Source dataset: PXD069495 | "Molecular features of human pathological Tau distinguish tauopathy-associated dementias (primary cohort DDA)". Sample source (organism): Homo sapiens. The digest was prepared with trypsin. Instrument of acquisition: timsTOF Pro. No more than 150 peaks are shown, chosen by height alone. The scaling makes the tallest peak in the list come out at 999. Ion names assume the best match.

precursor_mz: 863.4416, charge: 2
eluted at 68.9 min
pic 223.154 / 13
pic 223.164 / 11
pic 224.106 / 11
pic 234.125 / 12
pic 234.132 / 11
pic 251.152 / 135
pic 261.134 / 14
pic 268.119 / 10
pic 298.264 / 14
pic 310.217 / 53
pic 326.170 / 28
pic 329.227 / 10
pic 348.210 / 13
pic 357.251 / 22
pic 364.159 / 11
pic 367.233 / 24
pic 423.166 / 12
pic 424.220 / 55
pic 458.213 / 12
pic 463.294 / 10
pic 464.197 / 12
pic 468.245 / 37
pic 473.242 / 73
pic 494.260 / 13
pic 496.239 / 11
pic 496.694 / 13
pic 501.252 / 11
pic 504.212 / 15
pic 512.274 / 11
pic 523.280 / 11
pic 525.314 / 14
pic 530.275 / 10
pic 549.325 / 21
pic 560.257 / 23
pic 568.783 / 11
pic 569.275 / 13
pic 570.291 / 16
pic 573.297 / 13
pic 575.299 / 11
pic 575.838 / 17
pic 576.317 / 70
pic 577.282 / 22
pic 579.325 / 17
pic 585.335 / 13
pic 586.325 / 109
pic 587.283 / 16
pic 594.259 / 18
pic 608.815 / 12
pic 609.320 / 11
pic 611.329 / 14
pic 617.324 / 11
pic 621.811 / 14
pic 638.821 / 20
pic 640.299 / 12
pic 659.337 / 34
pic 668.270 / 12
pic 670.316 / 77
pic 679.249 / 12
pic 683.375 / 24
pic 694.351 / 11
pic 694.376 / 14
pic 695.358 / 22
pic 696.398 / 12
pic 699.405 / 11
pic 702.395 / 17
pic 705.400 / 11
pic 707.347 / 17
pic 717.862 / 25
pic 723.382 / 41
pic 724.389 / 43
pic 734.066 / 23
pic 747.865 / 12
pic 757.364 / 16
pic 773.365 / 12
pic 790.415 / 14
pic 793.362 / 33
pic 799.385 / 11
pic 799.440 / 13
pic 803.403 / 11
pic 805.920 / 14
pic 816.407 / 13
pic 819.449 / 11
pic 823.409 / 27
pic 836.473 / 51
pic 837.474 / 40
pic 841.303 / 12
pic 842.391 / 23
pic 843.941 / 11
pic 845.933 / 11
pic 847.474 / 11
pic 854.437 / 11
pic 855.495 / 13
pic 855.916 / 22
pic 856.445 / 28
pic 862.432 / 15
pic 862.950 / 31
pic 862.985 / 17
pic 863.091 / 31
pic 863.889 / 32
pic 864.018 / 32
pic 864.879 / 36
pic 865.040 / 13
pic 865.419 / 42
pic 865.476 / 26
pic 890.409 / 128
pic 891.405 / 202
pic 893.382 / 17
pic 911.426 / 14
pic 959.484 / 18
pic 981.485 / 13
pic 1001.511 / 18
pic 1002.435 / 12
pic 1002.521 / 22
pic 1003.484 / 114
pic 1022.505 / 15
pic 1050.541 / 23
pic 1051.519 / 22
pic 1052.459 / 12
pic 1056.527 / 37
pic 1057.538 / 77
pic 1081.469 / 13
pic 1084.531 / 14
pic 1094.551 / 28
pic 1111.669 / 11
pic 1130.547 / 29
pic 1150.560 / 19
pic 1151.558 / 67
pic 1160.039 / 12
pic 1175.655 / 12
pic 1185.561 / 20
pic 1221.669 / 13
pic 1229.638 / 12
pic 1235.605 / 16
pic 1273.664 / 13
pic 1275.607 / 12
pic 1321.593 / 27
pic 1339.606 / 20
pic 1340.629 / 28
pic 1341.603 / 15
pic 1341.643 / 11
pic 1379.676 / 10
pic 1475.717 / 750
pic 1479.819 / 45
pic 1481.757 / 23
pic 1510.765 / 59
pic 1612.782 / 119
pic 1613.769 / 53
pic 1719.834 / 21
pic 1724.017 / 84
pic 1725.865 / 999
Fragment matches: 223.154 is a2, 251.152 is b2, 348.210 is b3, 464.197 is y3, 473.242 is internal PDIF, 504.212 is internal SEIC(+71.04), 560.257 is y4-NH3, 575.299 is b10^2, 576.317 is b5, 577.282 is y4, 586.325 is internal PDIFL, 723.382 is b6, 793.362 is y6, 836.473 is b7, 837.474 is b7 M+1, 854.437 is precursor-H2O^2, 890.409 is y7, 1003.484 is y8, 1150.560 is y9, 1475.717 is y12, 1612.782 is y13, 1725.865 is precursor
Best hit: LHPDIFLPSEIC(+71.04)DR
Est. probability: 0.99
Other candidates: none found
Calculated monoisotopic mass: 1724.8556 Da | Precursor mass error: +7.6 ppm | Intensity explained: 50% | Bond coverage: 9 of 13 | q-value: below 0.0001 | Organism: Homo sapiens | Neutral mass: 1724.869 Da
Probable second peptide in the scan: LTIYNANIEDAGIYR, 2+, precursor 863.45. Ions: 579.325 is y5, 694.351 is y6, 790.415 is b7, 1235.605 is y11